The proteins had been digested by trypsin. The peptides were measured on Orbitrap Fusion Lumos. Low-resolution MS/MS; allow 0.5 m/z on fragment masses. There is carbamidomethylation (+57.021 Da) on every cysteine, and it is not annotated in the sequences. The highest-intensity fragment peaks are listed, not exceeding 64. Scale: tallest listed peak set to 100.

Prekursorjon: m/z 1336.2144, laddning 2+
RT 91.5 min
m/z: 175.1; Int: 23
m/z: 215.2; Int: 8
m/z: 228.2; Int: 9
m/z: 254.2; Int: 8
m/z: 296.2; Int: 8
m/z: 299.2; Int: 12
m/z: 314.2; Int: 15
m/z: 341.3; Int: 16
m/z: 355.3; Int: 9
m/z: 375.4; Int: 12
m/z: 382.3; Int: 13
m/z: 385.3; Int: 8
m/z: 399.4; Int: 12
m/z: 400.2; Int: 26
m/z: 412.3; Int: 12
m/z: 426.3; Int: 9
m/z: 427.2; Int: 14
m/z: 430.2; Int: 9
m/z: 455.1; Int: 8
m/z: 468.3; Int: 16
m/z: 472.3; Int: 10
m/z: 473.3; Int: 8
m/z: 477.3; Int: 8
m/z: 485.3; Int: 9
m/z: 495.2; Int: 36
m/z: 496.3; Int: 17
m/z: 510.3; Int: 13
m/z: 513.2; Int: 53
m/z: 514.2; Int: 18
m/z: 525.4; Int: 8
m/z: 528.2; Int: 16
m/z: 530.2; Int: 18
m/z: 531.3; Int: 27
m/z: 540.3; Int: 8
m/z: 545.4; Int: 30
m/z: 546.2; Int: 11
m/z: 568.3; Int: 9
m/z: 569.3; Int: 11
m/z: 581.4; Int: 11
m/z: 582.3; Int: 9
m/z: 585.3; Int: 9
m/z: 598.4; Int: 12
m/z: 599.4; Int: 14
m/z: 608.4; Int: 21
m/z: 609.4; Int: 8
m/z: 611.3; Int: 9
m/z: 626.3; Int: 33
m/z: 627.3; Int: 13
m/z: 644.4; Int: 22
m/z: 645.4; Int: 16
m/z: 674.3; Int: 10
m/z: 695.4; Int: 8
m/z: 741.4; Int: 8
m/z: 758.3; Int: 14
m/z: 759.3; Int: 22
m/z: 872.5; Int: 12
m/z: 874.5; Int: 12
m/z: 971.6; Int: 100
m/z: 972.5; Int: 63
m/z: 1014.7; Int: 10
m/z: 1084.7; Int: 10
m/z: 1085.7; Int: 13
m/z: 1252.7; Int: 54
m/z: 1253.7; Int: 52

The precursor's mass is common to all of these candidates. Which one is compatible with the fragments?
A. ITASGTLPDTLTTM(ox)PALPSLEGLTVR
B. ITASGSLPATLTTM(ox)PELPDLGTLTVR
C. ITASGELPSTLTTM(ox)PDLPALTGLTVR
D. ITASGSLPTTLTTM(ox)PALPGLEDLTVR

Candidate A: ITASGTLPDTLTTM(ox)PALPSLEGLTVR.

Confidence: 99%
Labelled peaks:
175.1: y1
215.2: b2
355.3: b4-H2O
375.4: y3
412.3: b5-H2O
430.2: b5
513.2: b6-H2O
514.2: b6-H2O isotope
531.3: b6
545.4: y5
546.2: y5 isotope
626.3: b7-H2O
627.3: b7-H2O isotope
644.4: b7
674.3: y6
741.4: b8
874.5: y8
971.6: y9
972.5: y9 isotope
1014.7: y19++
1084.7: y10
1252.7: y12
1253.7: y12 isotope